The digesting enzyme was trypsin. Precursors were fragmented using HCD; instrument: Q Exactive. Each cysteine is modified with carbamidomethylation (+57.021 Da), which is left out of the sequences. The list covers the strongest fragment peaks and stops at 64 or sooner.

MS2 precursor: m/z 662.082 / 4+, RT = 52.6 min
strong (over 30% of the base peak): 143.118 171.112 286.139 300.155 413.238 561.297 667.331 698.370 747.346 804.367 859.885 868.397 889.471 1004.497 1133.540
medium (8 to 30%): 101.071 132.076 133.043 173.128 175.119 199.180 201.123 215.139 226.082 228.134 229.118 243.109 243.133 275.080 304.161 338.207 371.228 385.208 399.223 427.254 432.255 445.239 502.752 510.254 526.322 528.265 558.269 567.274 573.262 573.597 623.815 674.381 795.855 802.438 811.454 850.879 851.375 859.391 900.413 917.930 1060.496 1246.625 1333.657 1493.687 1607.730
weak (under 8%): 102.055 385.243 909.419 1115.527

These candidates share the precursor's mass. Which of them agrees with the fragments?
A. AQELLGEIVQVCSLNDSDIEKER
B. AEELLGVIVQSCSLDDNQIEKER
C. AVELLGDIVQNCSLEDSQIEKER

Which one? C, AVELLGDIVQNCSLEDSQIEKER. Matching b and y ions: 5 for A, 6 for B and 29 for C.

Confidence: 99%
Assignments: immonium Q = 101.071, immonium E = 102.055, immonium C(cam) = 133.043, a2 = 143.118, b2 = 171.112, int. SL-CO = 173.128, y1 = 175.119, int. SL = 201.123, int. EL-CO = 215.139, int. VQ = 228.134, int. VE = 229.118, int. QN = 243.109, int. EL = 243.133, int. NC = 275.080, int. LGD = 286.139, b3 = 300.155, y2 = 304.161, int. IEK = 371.228, int. GDIV = 385.208, a4 = 385.243, int. LLGD = 399.223, b4 = 413.238, y3 = 432.255, y7(2+) = 445.239, y8(2+) = 502.752, b5 = 526.322, y9-H2O(2+) = 558.269, y4 = 561.297, y9(2+) = 567.274, y10(2+) = 623.815, y11(2+) = 667.331, y5 = 674.381, b7 = 698.370, y12(2+) = 747.346, y13-NH3(2+) = 795.855, y6 = 802.438, y13(2+) = 804.367, b8 = 811.454, y14-H2O(2+) = 859.391, y14-NH3(2+) = 859.885, y14(2+) = 868.397, y7 = 889.471, y15-NH3(2+) = 909.419, y15(2+) = 917.930, y8 = 1004.497, y18(2+) = 1060.496, y9-H2O = 1115.527, y9 = 1133.540, y10 = 1246.625, y11 = 1333.657, y12 = 1493.687, y13 = 1607.730